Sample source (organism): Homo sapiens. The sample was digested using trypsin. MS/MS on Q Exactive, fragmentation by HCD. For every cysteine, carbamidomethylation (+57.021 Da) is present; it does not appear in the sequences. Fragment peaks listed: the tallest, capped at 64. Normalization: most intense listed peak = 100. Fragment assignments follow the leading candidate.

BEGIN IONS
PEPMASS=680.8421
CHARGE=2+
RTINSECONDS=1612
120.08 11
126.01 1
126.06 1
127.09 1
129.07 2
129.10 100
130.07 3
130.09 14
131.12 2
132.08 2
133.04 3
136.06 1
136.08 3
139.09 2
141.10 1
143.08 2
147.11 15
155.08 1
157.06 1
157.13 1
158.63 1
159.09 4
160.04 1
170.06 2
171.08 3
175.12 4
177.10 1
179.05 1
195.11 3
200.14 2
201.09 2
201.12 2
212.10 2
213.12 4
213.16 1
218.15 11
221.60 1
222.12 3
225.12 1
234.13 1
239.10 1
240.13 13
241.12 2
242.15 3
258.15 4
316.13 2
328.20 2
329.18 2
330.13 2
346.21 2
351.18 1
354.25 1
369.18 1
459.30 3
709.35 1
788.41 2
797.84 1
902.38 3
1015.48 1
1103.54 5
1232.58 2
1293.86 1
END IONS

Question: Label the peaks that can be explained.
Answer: 129.10 [y1-H2O] | 130.09 [y1-NH3] | 147.11 [y1] | 159.09 [imm W] | 200.14 [y2-H2O] | 201.12 [y2-NH3] | 218.15 [y2] | 240.13 [b2-H2O] | 241.12 [b2-NH3] | 258.15 [b2] | 328.20 [y3-H2O] | 329.18 [y3-NH3] | 330.13 [EEA internal] | 346.21 [y3] | 459.30 [y4] | 788.41 [y7] | 902.38 [b7] | 1015.48 [b8] | 1103.54 [y9] | 1232.58 [y10]

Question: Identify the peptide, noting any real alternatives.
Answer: KEWEEAELQAK
Chance of being right: 0.99
Runners-up: nothing close

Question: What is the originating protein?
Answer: Amyloid beta precursor like protein 2 (APLP2, Q06481), residues 410 to 420.

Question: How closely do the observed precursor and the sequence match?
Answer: The deviation from the calculated m/z of 680.8408 is +1.9 ppm.

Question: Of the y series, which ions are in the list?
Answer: y1, y2, y3, y4, y7, y9 and y10.